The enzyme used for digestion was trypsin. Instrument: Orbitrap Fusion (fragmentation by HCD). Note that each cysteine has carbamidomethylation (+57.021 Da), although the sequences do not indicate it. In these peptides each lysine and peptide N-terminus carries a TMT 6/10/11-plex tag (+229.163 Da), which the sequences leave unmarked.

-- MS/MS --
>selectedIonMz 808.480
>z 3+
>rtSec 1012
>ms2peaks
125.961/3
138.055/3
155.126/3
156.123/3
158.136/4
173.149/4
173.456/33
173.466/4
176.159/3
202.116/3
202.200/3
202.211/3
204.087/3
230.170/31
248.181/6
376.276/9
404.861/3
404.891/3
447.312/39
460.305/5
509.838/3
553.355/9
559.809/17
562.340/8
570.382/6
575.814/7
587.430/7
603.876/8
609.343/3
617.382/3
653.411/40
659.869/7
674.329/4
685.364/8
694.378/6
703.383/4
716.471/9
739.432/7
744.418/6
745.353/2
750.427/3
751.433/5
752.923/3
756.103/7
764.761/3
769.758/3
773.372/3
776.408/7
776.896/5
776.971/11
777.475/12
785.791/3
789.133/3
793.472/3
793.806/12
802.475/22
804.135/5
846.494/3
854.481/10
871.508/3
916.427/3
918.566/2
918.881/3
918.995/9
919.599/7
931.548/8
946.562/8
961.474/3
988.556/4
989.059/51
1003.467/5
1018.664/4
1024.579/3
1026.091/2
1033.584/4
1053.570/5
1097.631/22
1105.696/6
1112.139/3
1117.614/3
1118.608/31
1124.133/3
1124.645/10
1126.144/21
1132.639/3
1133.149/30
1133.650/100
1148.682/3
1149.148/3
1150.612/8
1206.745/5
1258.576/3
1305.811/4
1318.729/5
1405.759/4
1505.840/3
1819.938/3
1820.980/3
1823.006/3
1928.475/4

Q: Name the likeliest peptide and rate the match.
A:
1. KETEGDVTSVKDAK [near certain]

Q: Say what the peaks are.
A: 989.059 -> b12++, 653.411 -> y8++, 447.312 -> y2+, 230.170 -> cleaved tag, 1118.608 -> b6+, 802.475 -> parent-H2O+++, 559.809 -> b6++, 854.481 -> y12++, 376.276 -> y1+, 918.995 -> y13++, 553.355 -> y6++, 716.471 -> b2+, 603.876 -> y7++, 562.340 -> y3+, 931.548 -> b11++, 946.562 -> b4+, 739.432 -> y10++, 587.430 -> b1+, 659.869 -> b8++, 919.599 -> y4+, 1105.696 -> y6+, 694.378 -> b9-H2O++, 460.305 -> y4++, 1318.729 -> b8+, 1206.745 -> y7+, 703.383 -> b9++, 1305.811 -> y8+, 1018.664 -> y5+, 1405.759 -> b9+, 1024.579 -> b13++, 752.923 -> b10++, 609.343 -> b7++, 509.838 -> y5++, 918.566 -> a4+

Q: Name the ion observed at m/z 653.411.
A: At m/z 653.411: y8++, corresponding to the last 8 residues (VTSVKDAK), charge 2+.

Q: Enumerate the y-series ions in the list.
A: y1, y2, y3, y4, y5, y6, y7, y8, y10, y12 and y13.

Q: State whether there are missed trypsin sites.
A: 2 in total, after K1 and K11.

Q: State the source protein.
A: T-complex protein 1 subunit theta (CCT8, P50990), residues 225 to 238.